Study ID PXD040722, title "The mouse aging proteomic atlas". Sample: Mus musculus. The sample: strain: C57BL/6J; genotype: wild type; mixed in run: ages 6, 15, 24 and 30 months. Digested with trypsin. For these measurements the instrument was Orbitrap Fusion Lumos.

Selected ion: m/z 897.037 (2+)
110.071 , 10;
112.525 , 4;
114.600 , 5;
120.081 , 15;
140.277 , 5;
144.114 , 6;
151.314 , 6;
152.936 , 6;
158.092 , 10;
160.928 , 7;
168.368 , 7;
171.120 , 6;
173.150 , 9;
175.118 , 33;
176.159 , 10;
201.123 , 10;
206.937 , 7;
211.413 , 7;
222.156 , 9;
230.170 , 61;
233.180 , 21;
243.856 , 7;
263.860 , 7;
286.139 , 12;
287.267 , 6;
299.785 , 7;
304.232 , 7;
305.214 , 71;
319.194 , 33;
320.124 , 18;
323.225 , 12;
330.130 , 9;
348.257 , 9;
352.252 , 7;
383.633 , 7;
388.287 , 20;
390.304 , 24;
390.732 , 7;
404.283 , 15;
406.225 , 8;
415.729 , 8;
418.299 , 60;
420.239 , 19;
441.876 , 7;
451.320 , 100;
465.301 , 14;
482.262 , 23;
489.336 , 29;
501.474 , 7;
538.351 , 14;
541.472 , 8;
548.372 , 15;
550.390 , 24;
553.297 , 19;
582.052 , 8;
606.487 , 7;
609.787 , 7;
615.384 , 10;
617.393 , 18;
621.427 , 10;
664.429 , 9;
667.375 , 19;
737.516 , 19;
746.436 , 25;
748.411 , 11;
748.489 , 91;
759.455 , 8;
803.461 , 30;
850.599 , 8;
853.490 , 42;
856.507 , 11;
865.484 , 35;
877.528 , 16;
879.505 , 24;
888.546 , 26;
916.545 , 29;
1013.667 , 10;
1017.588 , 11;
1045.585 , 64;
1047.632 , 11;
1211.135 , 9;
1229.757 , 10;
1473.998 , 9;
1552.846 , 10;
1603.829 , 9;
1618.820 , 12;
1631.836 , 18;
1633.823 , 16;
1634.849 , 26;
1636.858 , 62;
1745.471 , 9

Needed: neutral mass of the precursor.
Take the m/z, subtract 1.00728, multiply what remains by 2, and you get 1792.059 Da.

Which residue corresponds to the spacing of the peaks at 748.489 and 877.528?
The distance between the peaks is 129.039, which fits the residue mass of glutamate (E), 129.043.

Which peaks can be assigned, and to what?
305.214 whole tag, 390.304 a1, 418.299 b1, 451.320 y1, 489.336 b2, 550.390 y2, 617.393 b3, 746.436 b4, 748.489 y4, 803.461 b5, 877.528 y5, 888.546 a6, 916.545 b6, 1017.588 a7, 1045.585 b7, 1047.632 y7

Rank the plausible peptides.
[TMTpro]-LAQEGLEPTVK[TMTpro]
Estimated confidence: confident
Other candidates: none found

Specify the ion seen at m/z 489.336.
You are looking at b2 at m/z 489.336, which corresponds to the first 2 residues (LA), charge 1+.

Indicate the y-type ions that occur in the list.
y1, y2, y4, y5 and y7.